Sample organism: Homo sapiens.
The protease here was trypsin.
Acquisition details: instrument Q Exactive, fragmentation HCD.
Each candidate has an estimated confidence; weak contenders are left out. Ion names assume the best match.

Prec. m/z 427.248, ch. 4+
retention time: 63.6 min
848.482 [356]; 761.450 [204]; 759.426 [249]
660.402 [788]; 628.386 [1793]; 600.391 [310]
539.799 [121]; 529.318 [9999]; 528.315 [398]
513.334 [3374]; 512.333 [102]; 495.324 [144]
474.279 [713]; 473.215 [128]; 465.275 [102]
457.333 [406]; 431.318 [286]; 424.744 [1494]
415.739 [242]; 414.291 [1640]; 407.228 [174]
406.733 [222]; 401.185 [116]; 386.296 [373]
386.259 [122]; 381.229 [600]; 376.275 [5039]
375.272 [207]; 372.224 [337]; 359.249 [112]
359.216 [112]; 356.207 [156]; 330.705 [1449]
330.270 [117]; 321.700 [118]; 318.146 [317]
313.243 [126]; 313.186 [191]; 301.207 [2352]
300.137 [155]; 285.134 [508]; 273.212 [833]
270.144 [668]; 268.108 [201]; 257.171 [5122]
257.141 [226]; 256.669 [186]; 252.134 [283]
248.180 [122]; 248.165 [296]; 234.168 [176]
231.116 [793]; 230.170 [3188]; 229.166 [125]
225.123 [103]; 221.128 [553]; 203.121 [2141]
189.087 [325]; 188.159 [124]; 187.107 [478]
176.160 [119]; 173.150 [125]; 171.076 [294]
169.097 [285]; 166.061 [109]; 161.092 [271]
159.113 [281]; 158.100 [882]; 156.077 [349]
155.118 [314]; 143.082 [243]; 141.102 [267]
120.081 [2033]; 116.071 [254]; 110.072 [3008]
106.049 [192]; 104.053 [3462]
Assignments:
ion	m/z
Imm-M	104.05
Imm-H	110.07
Imm-F	120.08
int VS-CO	159.11
int ST-CO	161.09
int VS-H2O	169.10
int ST-H2O	171.08
int VS	187.11
int ST	189.09
int VM-CO	203.12
cleaved tag	230.17
int VM	231.12
int FH-CO	257.14
y2^2	257.17
a1	273.21
int FH	285.13
int MVS-H2O	300.14
b1	301.21
int MVS	318.15
y3^2	330.71
y1-NH3	359.25
y4-H2O^2	372.22
y1	376.28
y4^2	381.23
a2	386.30
b2	414.29
y5-H2O^2	415.74
y5^2	424.74
y6-H2O^2	465.28
int STFH	473.22
y6^2	474.28
y2-H2O	495.32
y2	513.33
b3	529.32
y7^2	539.80
a4	600.39
b4	628.39
y3	660.40
b5	759.43
y4	761.45
y5	848.48
Peptide: (+229.16)-ALDVMVSTFHK(+229.16) - 99%
PTMs: a TMT 6/10/11-plex tag on the N-terminus and a TMT 6/10/11-plex tag on K11 | Explained intensity: 87% | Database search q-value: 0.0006 | Protein match: Protein S100-A4 (S100A4, P26447) | Residues: 8-18 | Observed mass: 1704.963 Da | Residues the ladder does not order: none